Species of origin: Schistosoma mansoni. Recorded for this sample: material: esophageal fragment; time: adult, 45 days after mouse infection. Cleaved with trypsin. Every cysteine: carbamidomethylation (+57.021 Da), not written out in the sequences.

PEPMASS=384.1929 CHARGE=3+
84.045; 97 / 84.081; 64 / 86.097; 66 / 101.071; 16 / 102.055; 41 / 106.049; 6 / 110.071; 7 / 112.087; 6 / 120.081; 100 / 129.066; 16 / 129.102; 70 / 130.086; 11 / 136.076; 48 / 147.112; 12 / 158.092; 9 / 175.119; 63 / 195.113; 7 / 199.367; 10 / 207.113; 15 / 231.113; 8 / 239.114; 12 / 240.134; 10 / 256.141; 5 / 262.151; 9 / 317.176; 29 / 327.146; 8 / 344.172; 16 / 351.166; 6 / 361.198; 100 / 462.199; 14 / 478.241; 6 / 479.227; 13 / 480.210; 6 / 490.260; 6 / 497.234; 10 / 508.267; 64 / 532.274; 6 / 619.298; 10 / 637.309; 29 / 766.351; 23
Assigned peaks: 84.045 (E-H2O immonium); 84.081 (K-NH3 immonium); 101.071 (a1); 102.055 (E immonium); 112.087 (R-NH3 immonium); 120.081 (F immonium); 158.092 (y1-NH3); 175.119 (y1); 239.114 (b2-H2O); 344.172 (y2-NH3); 361.198 (y2); 490.260 (y3-H2O); 497.234 (b4-NH3); 508.267 (y3); 619.298 (y4-H2O); 637.309 (y4); 766.351 (y5)
Candidate: QQKEEFWR
Conf.: 0.99
Monoisotopic mass: 1149.5567 Da; Protein: Prohormone-4 (G4LZA8); Residues: 195-202; Residues whose order the peaks leave open: Q1-K3